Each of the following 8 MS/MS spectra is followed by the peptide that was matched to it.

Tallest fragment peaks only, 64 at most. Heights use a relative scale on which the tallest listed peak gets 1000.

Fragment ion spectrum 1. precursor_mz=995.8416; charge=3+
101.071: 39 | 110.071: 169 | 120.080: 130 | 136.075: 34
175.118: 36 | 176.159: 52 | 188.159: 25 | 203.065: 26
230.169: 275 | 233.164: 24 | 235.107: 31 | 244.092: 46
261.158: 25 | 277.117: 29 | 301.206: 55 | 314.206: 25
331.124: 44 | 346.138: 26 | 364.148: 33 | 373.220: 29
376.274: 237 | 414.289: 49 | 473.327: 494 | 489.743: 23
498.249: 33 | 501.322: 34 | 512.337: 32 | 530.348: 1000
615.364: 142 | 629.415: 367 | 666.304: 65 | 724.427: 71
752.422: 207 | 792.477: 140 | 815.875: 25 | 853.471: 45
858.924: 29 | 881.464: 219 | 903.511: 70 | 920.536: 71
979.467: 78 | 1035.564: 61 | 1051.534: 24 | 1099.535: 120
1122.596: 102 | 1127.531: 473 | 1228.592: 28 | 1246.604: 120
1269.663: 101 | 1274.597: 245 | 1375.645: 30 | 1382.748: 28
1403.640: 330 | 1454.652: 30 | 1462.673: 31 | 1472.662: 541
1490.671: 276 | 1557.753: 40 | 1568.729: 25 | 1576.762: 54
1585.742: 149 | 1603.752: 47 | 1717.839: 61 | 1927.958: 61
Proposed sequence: (+229.16)-AISNHEDMFESLLFSDQYVGPK(+229.16)
Confidence in the match: 0.99
Peak identities: 101.071 = Imm-Q, 110.071 = Imm-H, 120.080 = Imm-F, 136.075 = Imm-Y, 203.065 = int. SD, 230.169 = whole tag, 233.164 = int. LF-CO, 235.107 = int. FS, 244.092 = int. DQ, 261.158 = int. LF, 277.117 = int. FE, 301.206 = b1, 314.206 = int. SLL, 331.124 = int. SDQ, 346.138 = int. FES-H2O, 364.148 = int. FES, 376.274 = y1, 414.289 = b2, 473.327 = y2, 489.743 = b7-H2O²⁺, 501.322 = b3, 512.337 = y3-H2O, 530.348 = y3, 615.364 = b4, 629.415 = y4, 724.427 = a5, 752.422 = b5, 792.477 = y5, 853.471 = a6, 858.924 = b13²⁺, 881.464 = b6, 903.511 = y6-NH3, 920.536 = y6, 979.467 = b7-NH3, 1035.564 = y7, 1099.535 = a8, 1122.596 = y8, 1127.531 = b8, 1246.604 = a9, 1269.663 = y9, 1274.597 = b9, 1375.645 = a10, 1382.748 = y10, 1403.640 = b10, 1462.673 = a11, 1472.662 = b11-H2O, 1490.671 = b11, 1585.742 = b12-H2O, 1603.752 = b12

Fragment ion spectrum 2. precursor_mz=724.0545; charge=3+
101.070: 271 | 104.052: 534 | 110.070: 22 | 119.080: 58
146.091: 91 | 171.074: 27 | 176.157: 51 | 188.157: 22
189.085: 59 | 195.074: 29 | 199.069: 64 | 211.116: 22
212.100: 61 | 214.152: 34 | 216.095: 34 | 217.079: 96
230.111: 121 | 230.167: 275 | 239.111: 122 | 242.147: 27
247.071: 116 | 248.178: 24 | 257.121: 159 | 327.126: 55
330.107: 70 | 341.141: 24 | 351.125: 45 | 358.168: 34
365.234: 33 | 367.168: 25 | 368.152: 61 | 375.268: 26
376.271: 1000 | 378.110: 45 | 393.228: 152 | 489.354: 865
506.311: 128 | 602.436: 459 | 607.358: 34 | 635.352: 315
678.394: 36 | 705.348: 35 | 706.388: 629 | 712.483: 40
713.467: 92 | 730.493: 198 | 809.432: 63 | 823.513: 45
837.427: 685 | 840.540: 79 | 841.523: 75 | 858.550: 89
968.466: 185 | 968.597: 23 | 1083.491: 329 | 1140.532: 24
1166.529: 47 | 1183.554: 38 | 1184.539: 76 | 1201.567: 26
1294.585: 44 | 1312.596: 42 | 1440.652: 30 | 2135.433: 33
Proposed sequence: (+229.16)-YLEAMMDTQQQLIK(+229.16)
Confidence in the match: 0.99
Peak identities: 101.070 = Imm-Q, 104.052 = Imm-M, 189.085 = int. DT-CO, 199.069 = int. DT-H2O, 212.100 = int. TQ-H2O, 214.152 = int. QL-CO, 217.079 = int. DT, 230.111 = int. TQ, 230.167 = whole tag, 242.147 = int. QL, 247.071 = int. MD, 257.121 = int. QQ, 358.168 = int. TQQ, 365.234 = a1, 376.271 = y1, 378.110 = int. MMD, 393.228 = b1, 489.354 = y2, 506.311 = b2, 602.436 = y3, 607.358 = a3, 635.352 = b3, 678.394 = a4, 706.388 = b4, 712.483 = y4-H2O, 713.467 = y4-NH3, 730.493 = y4, 809.432 = a5, 837.427 = b5, 841.523 = y5-NH3, 858.550 = y5, 968.466 = b6, 1083.491 = b7, 1166.529 = b8-H2O, 1184.539 = b8, 1294.585 = b9-H2O, 1312.596 = b9, 1440.652 = b10

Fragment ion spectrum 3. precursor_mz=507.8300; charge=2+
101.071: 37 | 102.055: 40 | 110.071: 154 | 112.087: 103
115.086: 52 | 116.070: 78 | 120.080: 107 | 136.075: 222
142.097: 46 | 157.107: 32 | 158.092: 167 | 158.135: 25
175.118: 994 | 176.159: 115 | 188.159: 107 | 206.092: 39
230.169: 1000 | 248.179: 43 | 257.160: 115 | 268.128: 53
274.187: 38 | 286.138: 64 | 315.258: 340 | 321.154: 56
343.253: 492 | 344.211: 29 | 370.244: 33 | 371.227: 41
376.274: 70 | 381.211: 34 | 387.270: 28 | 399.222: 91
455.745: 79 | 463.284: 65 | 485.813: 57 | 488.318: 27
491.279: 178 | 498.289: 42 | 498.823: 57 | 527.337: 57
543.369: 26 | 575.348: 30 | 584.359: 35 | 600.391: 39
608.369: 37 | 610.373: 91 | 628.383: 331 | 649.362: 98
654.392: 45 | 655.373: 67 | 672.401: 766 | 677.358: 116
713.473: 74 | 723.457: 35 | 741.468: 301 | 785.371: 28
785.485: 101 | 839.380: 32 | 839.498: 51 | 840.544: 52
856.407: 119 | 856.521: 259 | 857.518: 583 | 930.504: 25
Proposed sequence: (+229.16)-LPSTLVR
Confidence in the match: 0.85
Competing matches: (+229.16)-IPSTLVR (confidence 0.15)
The sequence fits with Ile and with Leu.
Peak identities under the best match: 112.087 = Imm-R-NH3, 157.107 = y1-H2O, 158.092 = y1-NH3, 175.118 = y1, 230.169 = whole tag, 257.160 = y2-NH3, 268.128 = int. PST-H2O, 274.187 = y2, 286.138 = int. PST, 315.258 = a1, 343.253 = b1, 370.244 = y3-NH3, 387.270 = y3, 399.222 = int. PSTL, 488.318 = y4, 498.289 = int. PSTLV, 498.823 = precursor-H2O²⁺, 527.337 = b3, 575.348 = y5, 600.391 = a4, 610.373 = b4-H2O, 628.383 = b4, 654.392 = y6-H2O, 655.373 = y6-NH3, 672.401 = y6, 713.473 = a5, 723.457 = b5-H2O, 741.468 = b5, 840.544 = b6

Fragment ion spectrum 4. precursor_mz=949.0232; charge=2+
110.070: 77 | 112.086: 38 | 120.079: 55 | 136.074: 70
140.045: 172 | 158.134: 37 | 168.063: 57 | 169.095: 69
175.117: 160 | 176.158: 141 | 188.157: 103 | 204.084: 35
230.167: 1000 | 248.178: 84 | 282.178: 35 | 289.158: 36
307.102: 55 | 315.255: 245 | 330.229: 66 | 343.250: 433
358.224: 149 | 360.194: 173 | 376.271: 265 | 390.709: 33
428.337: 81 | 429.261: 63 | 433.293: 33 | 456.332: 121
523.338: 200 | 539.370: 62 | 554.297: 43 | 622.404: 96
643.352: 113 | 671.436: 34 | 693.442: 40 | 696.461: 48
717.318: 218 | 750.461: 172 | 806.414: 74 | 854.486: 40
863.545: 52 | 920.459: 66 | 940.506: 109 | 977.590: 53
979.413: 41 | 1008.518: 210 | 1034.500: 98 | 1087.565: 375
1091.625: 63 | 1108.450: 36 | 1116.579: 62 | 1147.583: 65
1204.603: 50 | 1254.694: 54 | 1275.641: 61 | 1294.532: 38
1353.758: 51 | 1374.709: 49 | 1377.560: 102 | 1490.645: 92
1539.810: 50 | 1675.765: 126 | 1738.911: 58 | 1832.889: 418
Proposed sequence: (+229.16)-QADVYNNIGAVFK(+229.16)
Confidence in the match: 0.99
Peak identities: 120.079 = Imm-F, 136.074 = Imm-Y, 230.167 = whole tag, 330.229 = a1, 358.224 = b1, 376.271 = y1, 429.261 = b2, 523.338 = y2, 622.404 = y3, 643.352 = b4, 693.442 = y4, 750.461 = y5, 806.414 = b5, 863.545 = y6, 920.459 = b6, 940.506 = precursor-NH3²⁺, 977.590 = y7, 1034.500 = b7, 1091.625 = y8, 1147.583 = b8, 1204.603 = b9, 1254.694 = y9, 1275.641 = b10, 1353.758 = y10, 1374.709 = b11, 1539.810 = y12

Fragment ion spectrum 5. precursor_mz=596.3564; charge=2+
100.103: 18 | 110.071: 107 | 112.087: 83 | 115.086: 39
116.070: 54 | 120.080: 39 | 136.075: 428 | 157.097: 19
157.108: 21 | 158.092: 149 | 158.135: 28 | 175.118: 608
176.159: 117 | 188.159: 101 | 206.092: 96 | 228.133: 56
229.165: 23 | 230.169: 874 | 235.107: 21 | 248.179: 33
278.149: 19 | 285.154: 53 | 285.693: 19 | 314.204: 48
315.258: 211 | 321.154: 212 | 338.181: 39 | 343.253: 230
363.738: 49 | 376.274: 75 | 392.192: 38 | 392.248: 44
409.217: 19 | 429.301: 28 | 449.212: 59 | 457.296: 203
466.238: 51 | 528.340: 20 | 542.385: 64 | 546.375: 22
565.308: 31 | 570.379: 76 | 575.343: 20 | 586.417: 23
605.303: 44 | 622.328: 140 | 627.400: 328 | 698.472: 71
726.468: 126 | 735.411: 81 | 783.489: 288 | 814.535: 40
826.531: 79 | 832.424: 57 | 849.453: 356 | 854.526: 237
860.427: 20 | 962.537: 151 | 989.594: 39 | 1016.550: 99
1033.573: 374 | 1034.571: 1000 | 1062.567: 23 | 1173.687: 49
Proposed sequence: (+229.16)-INLGVGAYR
Confidence in the match: 0.99
Peak identities: 112.087 = Imm-R-NH3, 136.075 = Imm-Y, 157.097 = int. GV, 157.108 = y1-H2O, 158.092 = y1-NH3, 175.118 = y1, 228.133 = int. NL, 230.169 = whole tag, 235.107 = int. AY, 285.154 = int. NLG, 315.258 = a1, 321.154 = y2-NH3, 338.181 = y2, 343.253 = b1, 392.192 = y3-NH3, 409.217 = y3, 429.301 = a2, 449.212 = y4-NH3, 457.296 = b2, 466.238 = y4, 542.385 = a3, 565.308 = y5, 570.379 = b3, 605.303 = y6-NH3, 622.328 = y6, 627.400 = b4, 698.472 = a5, 726.468 = b5, 735.411 = y7, 783.489 = b6, 826.531 = a7, 832.424 = y8-NH3, 849.453 = y8, 854.526 = b7

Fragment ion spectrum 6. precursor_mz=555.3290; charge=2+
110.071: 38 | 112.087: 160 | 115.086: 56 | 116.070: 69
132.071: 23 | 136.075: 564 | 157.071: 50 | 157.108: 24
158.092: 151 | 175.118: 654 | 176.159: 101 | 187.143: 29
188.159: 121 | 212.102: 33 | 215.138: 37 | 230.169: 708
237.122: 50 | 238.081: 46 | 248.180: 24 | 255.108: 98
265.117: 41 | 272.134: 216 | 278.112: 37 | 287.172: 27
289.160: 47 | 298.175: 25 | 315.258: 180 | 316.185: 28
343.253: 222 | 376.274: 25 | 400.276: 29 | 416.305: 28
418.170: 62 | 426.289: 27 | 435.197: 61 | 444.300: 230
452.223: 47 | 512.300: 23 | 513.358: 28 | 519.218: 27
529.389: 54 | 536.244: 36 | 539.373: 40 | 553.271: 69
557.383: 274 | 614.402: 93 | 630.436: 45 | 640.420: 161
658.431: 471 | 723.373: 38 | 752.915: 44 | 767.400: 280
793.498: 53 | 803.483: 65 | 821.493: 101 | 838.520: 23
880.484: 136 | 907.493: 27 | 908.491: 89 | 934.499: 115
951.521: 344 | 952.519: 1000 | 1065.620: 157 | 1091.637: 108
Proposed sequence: (+229.16)-LTLTYNR
Confidence in the match: 0.99
Peak identities: 112.087 = Imm-R-NH3, 136.075 = Imm-Y, 157.108 = y1-H2O, 158.092 = y1-NH3, 175.118 = y1, 187.143 = int. TL-CO, 215.138 = int. TL, 230.169 = whole tag, 237.122 = int. TY-CO, 265.117 = int. TY, 272.134 = y2-NH3, 278.112 = int. YN, 289.160 = y2, 298.175 = int. TLT-H2O, 315.258 = a1, 316.185 = int. TLT, 343.253 = b1, 416.305 = a2, 426.289 = b2-H2O, 435.197 = y3-NH3, 444.300 = b2, 452.223 = y3, 529.389 = a3, 536.244 = y4-NH3, 539.373 = b3-H2O, 553.271 = y4, 557.383 = b3, 630.436 = a4, 640.420 = b4-H2O, 658.431 = b4, 767.400 = y6, 793.498 = a5, 803.483 = b5-H2O, 821.493 = b5

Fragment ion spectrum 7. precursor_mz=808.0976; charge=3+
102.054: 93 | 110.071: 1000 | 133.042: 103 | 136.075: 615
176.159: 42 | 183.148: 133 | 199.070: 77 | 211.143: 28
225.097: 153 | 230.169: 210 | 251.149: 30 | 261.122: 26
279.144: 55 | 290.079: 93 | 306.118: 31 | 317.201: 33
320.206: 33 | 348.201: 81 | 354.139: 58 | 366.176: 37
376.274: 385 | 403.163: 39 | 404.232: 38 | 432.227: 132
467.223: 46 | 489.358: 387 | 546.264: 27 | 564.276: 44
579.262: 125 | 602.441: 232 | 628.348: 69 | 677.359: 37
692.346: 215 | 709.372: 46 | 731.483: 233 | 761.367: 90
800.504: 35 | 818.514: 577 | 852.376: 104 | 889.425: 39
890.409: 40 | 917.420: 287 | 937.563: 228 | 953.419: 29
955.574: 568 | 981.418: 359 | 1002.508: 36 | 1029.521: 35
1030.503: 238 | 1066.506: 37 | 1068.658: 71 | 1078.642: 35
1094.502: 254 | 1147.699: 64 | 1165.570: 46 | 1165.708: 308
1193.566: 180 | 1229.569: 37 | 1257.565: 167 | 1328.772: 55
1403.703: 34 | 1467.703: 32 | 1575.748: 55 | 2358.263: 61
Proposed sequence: (+229.16)-SDM(+15.99)LC(+57.02)ELYPIHSEILK(+229.16)
Confidence in the match: 0.99
Peak identities: 102.054 = Imm-E, 110.071 = Imm-H, 133.042 = Imm-C(cam), 136.075 = Imm-Y, 183.148 = int. PI-CO, 211.143 = int. PI, 225.097 = int. HS, 230.169 = whole tag, 251.149 = int. IH, 261.122 = int. YP, 290.079 = int. C(+57.02)E, 317.201 = b1, 348.201 = int. PIH, 354.139 = int. HSE, 376.274 = y1, 403.163 = int. LC(+57.02)E, 404.232 = a2, 432.227 = b2, 467.223 = int. IHSE, 489.358 = y2, 564.276 = int. PIHSE, 579.262 = b3, 602.441 = y3, 628.348 = b4-CH4SO, 677.359 = int. PIHSEI, 692.346 = b4, 731.483 = y4, 800.504 = y5-H2O, 818.514 = y5, 852.376 = b5, 917.420 = b6-CH4SO, 937.563 = y6-H2O, 953.419 = a6, 955.574 = y6, 981.418 = b6, 1030.503 = b7-CH4SO, 1066.506 = a7, 1068.658 = y7, 1094.502 = b7, 1147.699 = y8-H2O, 1165.708 = y8, 1193.566 = b8-CH4SO, 1229.569 = a8, 1257.565 = b8, 1328.772 = y9, 1403.703 = b10-CH4SO, 1467.703 = b10

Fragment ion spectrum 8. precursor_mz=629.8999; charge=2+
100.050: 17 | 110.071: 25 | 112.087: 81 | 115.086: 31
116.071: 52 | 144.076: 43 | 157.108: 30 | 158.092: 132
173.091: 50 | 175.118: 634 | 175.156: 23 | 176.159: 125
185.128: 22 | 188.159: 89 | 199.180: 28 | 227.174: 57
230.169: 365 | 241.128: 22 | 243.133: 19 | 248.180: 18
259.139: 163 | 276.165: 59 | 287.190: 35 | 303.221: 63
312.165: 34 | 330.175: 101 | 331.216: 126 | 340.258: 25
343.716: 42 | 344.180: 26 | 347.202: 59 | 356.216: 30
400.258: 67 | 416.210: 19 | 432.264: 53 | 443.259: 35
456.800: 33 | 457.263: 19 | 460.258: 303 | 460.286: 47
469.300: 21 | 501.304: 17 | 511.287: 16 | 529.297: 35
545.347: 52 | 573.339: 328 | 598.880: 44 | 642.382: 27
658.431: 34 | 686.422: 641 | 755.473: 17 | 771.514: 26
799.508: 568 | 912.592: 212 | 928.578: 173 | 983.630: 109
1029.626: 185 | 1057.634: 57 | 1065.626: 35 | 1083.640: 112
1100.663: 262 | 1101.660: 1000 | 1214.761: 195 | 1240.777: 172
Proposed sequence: (+229.16)-TEIIILATR
Confidence in the match: 0.99
Peak identities: 112.087 = Imm-R-NH3, 157.108 = y1-H2O, 158.092 = y1-NH3, 173.091 = int. AT, 175.118 = y1, 185.128 = int. LA, 199.180 = int. II-CO, 227.174 = int. II, 230.169 = whole tag, 243.133 = int. EI, 259.139 = y2-NH3, 276.165 = y2, 287.190 = y5²⁺, 303.221 = a1, 330.175 = y3-NH3, 331.216 = b1, 340.258 = int. III, 347.202 = y3, 356.216 = int. EII, 432.264 = a2, 443.259 = y4-NH3, 460.258 = b2, 460.286 = y4, 469.300 = int. EIII, 545.347 = a3, 573.339 = b3, 658.431 = a4, 686.422 = b4, 771.514 = a5, 799.508 = b5, 912.592 = b6, 928.578 = y8, 983.630 = b7

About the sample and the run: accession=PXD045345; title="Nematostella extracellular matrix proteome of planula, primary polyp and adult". Sample from Nematostella vectensis. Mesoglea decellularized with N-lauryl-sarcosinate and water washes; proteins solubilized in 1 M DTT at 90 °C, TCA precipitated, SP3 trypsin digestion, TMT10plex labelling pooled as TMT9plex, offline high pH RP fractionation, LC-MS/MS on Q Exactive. Digest: trypsin. The peptides were measured on Q Exactive.